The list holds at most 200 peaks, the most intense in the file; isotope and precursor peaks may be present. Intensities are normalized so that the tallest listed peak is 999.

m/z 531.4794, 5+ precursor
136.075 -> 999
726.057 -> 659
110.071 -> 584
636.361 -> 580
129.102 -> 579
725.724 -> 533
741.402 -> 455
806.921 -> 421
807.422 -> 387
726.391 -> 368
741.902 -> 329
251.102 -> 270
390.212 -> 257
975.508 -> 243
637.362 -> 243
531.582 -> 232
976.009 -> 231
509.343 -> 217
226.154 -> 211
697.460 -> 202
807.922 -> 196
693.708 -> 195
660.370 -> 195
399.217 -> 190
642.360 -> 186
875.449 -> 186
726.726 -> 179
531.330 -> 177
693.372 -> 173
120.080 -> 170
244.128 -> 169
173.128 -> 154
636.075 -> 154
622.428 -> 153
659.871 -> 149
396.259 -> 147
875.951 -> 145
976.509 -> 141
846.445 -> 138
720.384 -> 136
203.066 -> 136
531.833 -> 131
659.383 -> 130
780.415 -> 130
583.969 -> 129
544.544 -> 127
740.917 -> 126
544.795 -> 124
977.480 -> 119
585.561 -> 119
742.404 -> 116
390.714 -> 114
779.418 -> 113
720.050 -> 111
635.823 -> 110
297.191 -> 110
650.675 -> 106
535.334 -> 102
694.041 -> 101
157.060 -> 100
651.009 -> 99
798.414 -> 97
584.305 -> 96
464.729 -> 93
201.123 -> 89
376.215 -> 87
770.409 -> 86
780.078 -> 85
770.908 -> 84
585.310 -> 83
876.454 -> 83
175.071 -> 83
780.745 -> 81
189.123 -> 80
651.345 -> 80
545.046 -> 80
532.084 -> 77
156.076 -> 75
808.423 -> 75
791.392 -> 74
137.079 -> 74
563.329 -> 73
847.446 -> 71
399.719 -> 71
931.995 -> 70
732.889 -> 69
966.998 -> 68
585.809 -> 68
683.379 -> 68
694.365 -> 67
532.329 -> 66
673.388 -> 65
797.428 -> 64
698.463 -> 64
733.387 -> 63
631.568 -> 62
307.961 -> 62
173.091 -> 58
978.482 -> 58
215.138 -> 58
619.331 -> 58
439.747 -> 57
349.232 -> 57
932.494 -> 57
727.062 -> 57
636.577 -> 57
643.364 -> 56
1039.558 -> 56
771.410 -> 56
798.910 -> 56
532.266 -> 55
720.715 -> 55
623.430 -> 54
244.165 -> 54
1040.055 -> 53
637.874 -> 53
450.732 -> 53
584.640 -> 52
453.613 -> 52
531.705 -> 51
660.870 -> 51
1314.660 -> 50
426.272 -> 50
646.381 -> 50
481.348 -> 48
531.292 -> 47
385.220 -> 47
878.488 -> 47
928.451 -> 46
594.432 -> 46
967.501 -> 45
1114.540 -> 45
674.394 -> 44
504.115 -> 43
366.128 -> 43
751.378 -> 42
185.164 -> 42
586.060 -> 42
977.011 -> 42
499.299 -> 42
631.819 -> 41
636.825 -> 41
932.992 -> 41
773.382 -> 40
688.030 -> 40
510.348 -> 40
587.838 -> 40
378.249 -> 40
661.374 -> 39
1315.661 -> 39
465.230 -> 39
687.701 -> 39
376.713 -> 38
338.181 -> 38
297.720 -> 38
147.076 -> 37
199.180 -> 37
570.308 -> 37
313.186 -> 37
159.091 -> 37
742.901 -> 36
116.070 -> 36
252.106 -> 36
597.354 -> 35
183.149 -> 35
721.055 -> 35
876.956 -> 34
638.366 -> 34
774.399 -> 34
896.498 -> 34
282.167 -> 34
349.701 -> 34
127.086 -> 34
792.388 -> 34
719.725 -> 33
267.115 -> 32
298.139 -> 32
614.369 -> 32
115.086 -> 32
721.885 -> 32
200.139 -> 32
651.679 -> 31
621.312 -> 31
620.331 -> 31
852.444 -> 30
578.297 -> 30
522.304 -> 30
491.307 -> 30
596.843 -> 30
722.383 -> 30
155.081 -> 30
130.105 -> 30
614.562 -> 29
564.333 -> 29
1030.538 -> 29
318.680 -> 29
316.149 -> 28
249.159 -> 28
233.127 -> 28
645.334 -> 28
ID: LSDYPKSLHMYANRLLDHRVPQ
How sure: 0.99
Other possibilities: none
Elemental formula: C118H185N35O33S | Error: +0.4 ppm | Backbone bonds with an ion: 15 of 21 | Measured neutral mass: 2652.361 Da
Peak assignments: y1 at 147.076, y2 at 244.128, y4 at 499.299, y5 at 636.361, y5++ at 318.680, y6 at 751.378, y11++ at 659.871, y12++ at 741.402, y13++ at 806.921, y14++ at 875.449, y14+++ at 583.969, y15++ at 931.995, y16++ at 975.508, y16+++ at 650.675, y17++ at 1039.558, y17+++ at 693.372, y18+++ at 725.724, y19+++ at 780.078, b2 at 201.123, b3 at 316.149, b7 at 791.392, y5-NH3 at 619.331, y12-NH3++ at 732.889, y13-NH3++ at 798.414, y16-NH3++ at 966.998, b3-H2O at 298.139, b7-H2O at 773.382, a2 at 173.128, int(SD-CO) at 175.071, int(SD) at 203.066, int(PK) at 226.154, int(PKS) at 313.186, int(SLH) at 338.181, int(SDY) at 366.128, int(PKSL) at 426.272, int(PKSLH) at 563.329, int(PKSLHM) at 694.365, immonium H at 110.071, immonium Y at 136.075, immonium Y M+1 at 137.079, int(PKSLH) M+1 at 564.333, y14+++ M+1 at 584.305, y14+++ M+2 at 584.640, y5-NH3 M+1 at 620.331, y5 M+1 at 637.362, y5 M+2 at 638.366, y16+++ M+1 at 651.009, y16+++ M+2 at 651.345, y16+++ M+3 at 651.679, y11++ M+1 at 660.370, y11++ M+2 at 660.870, y11++ M+3 at 661.374, y17+++ M+1 at 693.708, y17+++ M+2 at 694.041, y18+++ M+1 at 726.057, y18+++ M+2 at 726.391, y18+++ M+3 at 726.726, y12-NH3++ M+1 at 733.387, y12++ M+1 at 741.902, y12++ M+2 at 742.404, y12++ M+3 at 742.901, y19+++ M+1 at 780.415, y19+++ M+2 at 780.745, y13-NH3++ M+1 at 798.910, y13++ M+1 at 807.422, y13++ M+2 at 807.922, y13++ M+3 at 808.423, y14++ M+1 at 875.951, y14++ M+2 at 876.454, y14++ M+3 at 876.956, y15++ M+1 at 932.494, y15++ M+2 at 932.992, y16-NH3++ M+1 at 967.501, y16++ M+1 at 976.009, y16++ M+2 at 976.509, y16++ M+3 at 977.011, y17++ M+1 at 1040.055

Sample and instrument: The sample was prepared from Homo sapiens. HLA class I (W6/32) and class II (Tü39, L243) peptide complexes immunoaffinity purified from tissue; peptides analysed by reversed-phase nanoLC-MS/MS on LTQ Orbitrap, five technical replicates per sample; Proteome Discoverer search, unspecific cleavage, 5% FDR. Sample conditions: material: tumor tissue; clinical group: clear cell renal cell carcinoma; extract: HLA class II peptides (Tü39 and L243 immunoprecipitation). Keep in mind that nobody digested this sample with a protease before measuring it. Peptides were fragmented with HCD and the spectra were recorded on LTQ Orbitrap.